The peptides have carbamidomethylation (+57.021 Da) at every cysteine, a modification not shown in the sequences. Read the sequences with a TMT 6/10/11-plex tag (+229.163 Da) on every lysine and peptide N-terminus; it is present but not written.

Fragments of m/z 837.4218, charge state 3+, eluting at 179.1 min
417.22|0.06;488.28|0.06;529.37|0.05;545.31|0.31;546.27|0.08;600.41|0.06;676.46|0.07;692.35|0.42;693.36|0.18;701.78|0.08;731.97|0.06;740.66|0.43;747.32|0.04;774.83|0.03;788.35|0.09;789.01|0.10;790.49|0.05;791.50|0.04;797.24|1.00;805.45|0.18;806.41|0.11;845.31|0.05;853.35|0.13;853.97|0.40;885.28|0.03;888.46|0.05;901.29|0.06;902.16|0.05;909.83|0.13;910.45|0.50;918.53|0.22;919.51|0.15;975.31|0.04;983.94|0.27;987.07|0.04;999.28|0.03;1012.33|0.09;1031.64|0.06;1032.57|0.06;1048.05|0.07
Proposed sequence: WLACQSM[+15.9949]DNQILIFGAQNR
Confidence: 0.99
Also possible: none in contention
Molecular formula: C106[13C]4H173N30[15N]O32S2; Theoretical neutral mass: 2509.2409 Da; Intensity explained: 75%; Cleavages seen: 11 of 18; Protein match: Pre-mRNA-processing factor 17 (CDC40, O60508); Position in protein: 475-493; Species: Homo sapiens; Order not fixed by the main ion series: W1-L2, C4-Q5, S6-N9, Q17-R19
Ion assignments: 797.24 (b(11)++), 910.45 (b(13)++), 740.66 (b(10)++), 692.35 (y(6)), 545.31 (y(5)), 983.94 (b(14)++), 918.53 (y(8)), 805.45 (y(7)), 693.36 (y(6) M+1), 919.51 (y(8) M+1), 853.35 (b(12)++), 806.41 (y(7) M+1), 1012.33 (b(15)++), 546.27 (y(5) M+1), 676.46 (b(9)++), 488.28 (y(4)), 1031.64 (y(9)), 600.41 (b(3)), 417.22 (y(3)), 888.46 (b(5)), 529.37 (b(2))

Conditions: Organism(s): Homo sapiens. The digest was prepared with trypsin. The instrument in this experiment was Orbitrap Fusion Lumos; ions were fragmented by CID. Fragment masses are of low resolution, good to about 0.5 m/z.